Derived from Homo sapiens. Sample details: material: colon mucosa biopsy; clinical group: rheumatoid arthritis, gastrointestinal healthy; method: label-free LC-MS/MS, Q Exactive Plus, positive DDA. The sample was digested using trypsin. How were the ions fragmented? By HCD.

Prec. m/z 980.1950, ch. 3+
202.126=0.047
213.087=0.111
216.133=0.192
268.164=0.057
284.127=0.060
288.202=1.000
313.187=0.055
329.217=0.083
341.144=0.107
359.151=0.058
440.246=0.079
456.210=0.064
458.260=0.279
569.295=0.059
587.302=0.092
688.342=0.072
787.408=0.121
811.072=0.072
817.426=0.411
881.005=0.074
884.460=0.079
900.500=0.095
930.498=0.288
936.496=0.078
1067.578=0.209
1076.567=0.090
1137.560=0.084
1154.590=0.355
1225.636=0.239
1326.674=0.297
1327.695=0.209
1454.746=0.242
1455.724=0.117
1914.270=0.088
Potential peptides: {"LSKEETVLATVQALQTASHLSQQADLR isolated at M+1": "likely, 80%", "LSKEETVLATVQ[Deamidated]ALQTASHLSQQADLR": "unlikely, 5%", "another sequence or form": "unlikely, 15%"}
Either deamidation, or the instrument picked a heavier isotope.
Protein: Dolichyl-diphosphooligosaccharide--protein glycosyltransferase subunit 2 (RPN2, P04844) | Location: 152-178
Fragment ions under the best match: {"internal SK": 216.133, "y(2)": 288.202, "internal QAL": 313.187, "b(3)": 329.217, "b(4)-H2O": 440.246, "b(4)": 458.260, "b(5)-H2O": 569.295, "b(5)": 587.302, "b(6)": 688.342, "b(8)": 900.500, "y(8)": 930.498, "y(10)-NH3": 1137.560, "y(10)": 1154.590, "y(11)": 1225.636, "y(12)": 1326.674, "y(13)": 1454.746}